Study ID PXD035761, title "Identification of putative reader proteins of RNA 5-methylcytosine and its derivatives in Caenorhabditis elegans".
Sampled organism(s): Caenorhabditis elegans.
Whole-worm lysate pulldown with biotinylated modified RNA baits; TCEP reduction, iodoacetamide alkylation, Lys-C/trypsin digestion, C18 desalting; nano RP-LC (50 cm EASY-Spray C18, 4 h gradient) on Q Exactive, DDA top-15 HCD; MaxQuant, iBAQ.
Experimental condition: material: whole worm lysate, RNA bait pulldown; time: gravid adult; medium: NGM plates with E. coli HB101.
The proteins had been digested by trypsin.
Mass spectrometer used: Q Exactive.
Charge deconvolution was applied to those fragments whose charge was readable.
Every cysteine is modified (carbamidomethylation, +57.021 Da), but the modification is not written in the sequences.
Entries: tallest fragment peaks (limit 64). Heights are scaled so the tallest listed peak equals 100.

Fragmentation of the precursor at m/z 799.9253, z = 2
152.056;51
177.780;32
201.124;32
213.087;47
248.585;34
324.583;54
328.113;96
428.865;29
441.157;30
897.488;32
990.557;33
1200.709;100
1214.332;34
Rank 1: DPDAPIFQVADIGLK - 90%
Mods: none
Mass error: +0.5 ppm
Intensity explained: 46%
From protein: Probable electron transfer flavoprotein subunit alpha, mitochondrial (F27D4.1, Q93615)
Protein positions: 303-317
Taxon: Caenorhabditis elegans
Order taken from the database: D1-P2, P5-I6, F7-K15
Peaks accounted for:
- y9, 990.557
- y11, 1200.709
- b2, 213.087
- b3, 328.113